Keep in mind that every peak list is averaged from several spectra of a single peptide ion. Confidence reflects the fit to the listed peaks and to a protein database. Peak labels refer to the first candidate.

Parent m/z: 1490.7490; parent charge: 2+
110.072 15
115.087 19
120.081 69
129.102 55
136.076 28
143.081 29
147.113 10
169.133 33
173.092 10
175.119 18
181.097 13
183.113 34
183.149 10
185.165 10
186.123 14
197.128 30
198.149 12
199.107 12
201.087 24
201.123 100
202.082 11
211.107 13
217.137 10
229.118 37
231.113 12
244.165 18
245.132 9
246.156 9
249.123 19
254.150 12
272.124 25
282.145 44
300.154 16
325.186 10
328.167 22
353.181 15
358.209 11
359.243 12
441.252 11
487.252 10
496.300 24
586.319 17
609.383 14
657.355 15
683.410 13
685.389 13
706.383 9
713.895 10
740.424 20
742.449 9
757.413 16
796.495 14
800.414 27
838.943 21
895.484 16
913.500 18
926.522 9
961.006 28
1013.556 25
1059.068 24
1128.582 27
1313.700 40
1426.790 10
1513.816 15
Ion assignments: 110.072 H immonium; 115.087 AA-CO internal; 120.081 F immonium; 136.076 Y immonium; 143.081 AA internal; 169.133 PV-CO internal; 173.092 AE-CO internal; 175.119 y1; 186.123 GK internal; 197.128 PV internal; 201.087 AE internal; 201.123 a2; 202.082 SN internal; 211.107 b2-H2O; 217.137 ML-CO internal; 229.118 b2; 231.113 VM internal; 245.132 ML internal; 246.156 y2; 272.124 AAE internal; 282.145 b3-H2O; 300.154 b3; 353.181 b4-H2O; 359.243 y3; 496.300 y4; 609.383 y5; 713.895 y13++; 740.424 y6; 757.413 y14++; 838.943 y15++; 895.484 y16++; 926.522 y8; 1013.556 y9; 1128.582 y10; 1313.700 y12; 1426.790 y13; 1513.816 y14
Best hit: EVAAEFSNPVM[Oxidation]LYSIGKDSSVMLHLAR
ID confidence: 95%
Calculated monoisotopic mass: 2979.4834 Da | Matched intensity: 65% | Bond coverage: 16 of 26 | Protein: Sulfate adenylyltransferase subunit 2 (cysD, P21156) | Residues: 22-48 | Residues whose order the peaks leave open: E1-V2, A4-M11, G16-K17, S20-V21

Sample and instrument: The sample was taken from Escherichia coli. Fragmentation | HCD.